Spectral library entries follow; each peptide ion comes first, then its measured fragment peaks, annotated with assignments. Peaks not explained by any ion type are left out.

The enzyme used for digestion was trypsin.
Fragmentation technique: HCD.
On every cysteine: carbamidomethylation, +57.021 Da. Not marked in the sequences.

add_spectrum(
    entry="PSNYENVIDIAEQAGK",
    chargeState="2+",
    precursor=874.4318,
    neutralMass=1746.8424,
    peaks=[
    (129.1026,35,"y1-H2O"),
    (136.0756,47,"Y immonium"),
    (147.1131,26,"y1"),
    (157.0975,28,"a2"),
    (204.1339,23,"y2"),
    (275.1719,35,"y3"),
    (281.1248,35,"b3-H2O"),
    (299.1353,56,"b3"),
    (403.2305,32,"y4"),
    (434.2034,41,"a4"),
    (462.2018,26,"b4"),
    (532.2687,34,"y5"),
    (591.2393,34,"b5"),
    (603.3084,61,"y6"),
    (688.2485,19,"b6-NH3"),
    (705.2795,19,"b6"),
    (716.3917,35,"y7"),
    (804.3487,32,"b7"),
    (831.4218,80,"y8"),
    (865.9231,19,"precursor-NH3++"),
    (944.5019,100,"y9"),
    (1032.4620,24,"b9"),
    (1043.5699,29,"y10"),
    (1157.6176,40,"y11"),
    (1286.6510,34,"y12")
]
)
How sure: 0.99